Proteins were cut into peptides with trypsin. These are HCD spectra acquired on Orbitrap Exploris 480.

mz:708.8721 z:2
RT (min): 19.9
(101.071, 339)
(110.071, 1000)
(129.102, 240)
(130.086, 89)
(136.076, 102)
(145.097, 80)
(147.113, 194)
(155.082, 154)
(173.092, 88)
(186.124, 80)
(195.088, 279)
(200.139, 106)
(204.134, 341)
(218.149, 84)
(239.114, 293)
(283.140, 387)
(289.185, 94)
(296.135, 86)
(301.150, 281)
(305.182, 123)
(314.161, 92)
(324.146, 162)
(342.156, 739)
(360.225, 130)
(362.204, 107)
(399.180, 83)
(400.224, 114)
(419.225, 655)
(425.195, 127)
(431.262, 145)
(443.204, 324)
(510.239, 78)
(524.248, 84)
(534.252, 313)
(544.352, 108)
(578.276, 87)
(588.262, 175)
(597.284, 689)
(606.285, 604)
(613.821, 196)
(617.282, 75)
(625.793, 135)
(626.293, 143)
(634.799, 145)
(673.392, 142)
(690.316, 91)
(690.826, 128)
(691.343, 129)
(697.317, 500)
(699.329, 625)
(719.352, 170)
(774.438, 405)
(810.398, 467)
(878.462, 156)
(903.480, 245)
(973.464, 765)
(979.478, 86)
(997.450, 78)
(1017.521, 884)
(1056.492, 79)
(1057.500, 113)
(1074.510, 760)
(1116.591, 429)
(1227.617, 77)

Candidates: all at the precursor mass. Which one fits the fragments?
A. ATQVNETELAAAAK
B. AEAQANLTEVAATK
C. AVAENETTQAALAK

Answer: A

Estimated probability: 0.99
Explained peaks:
101.07  imm. Q
129.10  y1-H2O
130.09  y1-NH3
145.10  a2
147.11  y1
155.08  b2-H2O
173.09  b2
200.14  y2-H2O
218.15  y2
283.14  b3-H2O
289.19  y3
301.15  b3
360.23  y4
400.22  b4
431.26  y5
544.35  y6
613.82  y12-H2O(2+)
673.39  y7
774.44  y8
903.48  y9
1017.52  y10
1116.59  y11
1227.62  y12-NH3
Apparently also in the isolation window: FGHTYLYDGGTGK, charge 2, m/z 708.33; its peaks: y2 204.13, y3 305.18, b3 342.16, y4 362.20, y5 419.23, b4 443.20, y6 534.25, y7 697.32, b6 719.35, y8 810.40, y9 973.46, b8 997.45, y10 1074.51